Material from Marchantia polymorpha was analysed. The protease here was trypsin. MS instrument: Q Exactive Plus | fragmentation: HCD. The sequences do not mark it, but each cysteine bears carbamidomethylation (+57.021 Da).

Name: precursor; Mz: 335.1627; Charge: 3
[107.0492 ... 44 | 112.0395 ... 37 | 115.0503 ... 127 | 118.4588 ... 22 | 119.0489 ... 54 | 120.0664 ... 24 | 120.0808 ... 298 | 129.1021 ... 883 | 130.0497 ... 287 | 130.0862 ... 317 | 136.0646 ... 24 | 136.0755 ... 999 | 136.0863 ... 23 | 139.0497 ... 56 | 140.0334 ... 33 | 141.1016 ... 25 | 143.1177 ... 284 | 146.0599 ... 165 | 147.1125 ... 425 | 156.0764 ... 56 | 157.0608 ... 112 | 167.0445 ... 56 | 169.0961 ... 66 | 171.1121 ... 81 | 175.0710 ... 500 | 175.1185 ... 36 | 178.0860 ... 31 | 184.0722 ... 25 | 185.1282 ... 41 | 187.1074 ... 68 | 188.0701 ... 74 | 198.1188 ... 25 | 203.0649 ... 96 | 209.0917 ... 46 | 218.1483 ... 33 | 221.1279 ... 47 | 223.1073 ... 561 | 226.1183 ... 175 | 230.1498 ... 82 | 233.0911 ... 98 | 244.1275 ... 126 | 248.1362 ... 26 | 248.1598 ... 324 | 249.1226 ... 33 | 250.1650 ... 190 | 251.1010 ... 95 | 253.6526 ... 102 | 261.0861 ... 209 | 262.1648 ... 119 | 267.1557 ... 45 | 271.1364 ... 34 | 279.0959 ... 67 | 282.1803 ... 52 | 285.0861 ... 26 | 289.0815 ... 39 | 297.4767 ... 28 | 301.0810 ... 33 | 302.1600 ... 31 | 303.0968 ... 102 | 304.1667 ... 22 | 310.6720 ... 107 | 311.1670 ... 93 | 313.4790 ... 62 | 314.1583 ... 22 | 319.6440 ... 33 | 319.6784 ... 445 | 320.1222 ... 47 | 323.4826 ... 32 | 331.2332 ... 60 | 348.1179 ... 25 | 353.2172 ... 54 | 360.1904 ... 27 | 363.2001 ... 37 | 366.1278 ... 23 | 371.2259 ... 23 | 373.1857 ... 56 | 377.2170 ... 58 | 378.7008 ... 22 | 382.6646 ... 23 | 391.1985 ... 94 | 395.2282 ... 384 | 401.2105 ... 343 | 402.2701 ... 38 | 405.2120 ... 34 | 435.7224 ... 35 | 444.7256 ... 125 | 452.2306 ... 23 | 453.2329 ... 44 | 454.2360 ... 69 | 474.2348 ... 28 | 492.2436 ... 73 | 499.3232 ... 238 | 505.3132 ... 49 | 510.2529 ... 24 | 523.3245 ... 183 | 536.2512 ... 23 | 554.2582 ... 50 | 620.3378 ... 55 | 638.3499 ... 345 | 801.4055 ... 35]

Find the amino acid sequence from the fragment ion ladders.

Precursor m/z 335.1627 at 3+ works out to 1002.466 Da neutral mass.

For the y series, read from the C-terminus and start from water plus a proton (19.018):
y1 147.1125: +128.0947 = K
y2 248.1598: +101.0473 = T
y3 395.2282: +147.0684 = F
y4 523.3245: +128.0963 = K
y5 638.3499: +115.0254 = D
y6 801.4055: +163.0556 = Y
From the end of the y ladder to the whole peptide (MH+): 202.07 = a mass that would fit A + M, or D + S

b ions: N-terminus first, starting mass one proton (1.007):
b2 203.0649: +202.0576 = a mass that would fit A + M, or D + S
b3 366.1278: +163.0629 = Y

Combined: [gap 202.0576]YDKFTK. These steps give only the mass of each gap.

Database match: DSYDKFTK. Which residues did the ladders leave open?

202.0576 Da is DS, whose residues add up to 202.059.
Calculated mass 1002.466 Da; observed 1002.466 Da.

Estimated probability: 99%
Peak assignments: immonium F = 120.0808; y1-H2O = 129.1021; y1-NH3 = 130.0862; immonium Y = 136.0755; y1 = 147.1125; a2 = 175.0710; y3 2+ = 198.1188; b2 = 203.0649; int. FT-CO = 221.1279; int. SY-CO = 223.1073; y2-H2O = 230.1498; int. SY-H2O = 233.0911; int. DK = 244.1275; y2 = 248.1598; int. FT = 249.1226; int. SY = 251.1010; y4-NH3 2+ = 253.6526; y4 2+ = 262.1648; int. YD = 279.0959; y5-H2O 2+ = 310.6720; y5-NH3 2+ = 311.1670; y5 2+ = 319.6784; b3-H2O = 348.1179; b3 = 366.1278; y3-H2O = 377.2170; int. DKF = 391.1985; y3 = 395.2282; y6 2+ = 401.2105; y7-H2O 2+ = 435.7224; y7 2+ = 444.7256; int. DKFT = 492.2436; y4-H2O = 505.3132; y4 = 523.3245; int. YDKF = 554.2582; y5-H2O = 620.3378; y5 = 638.3499; y6 = 801.4055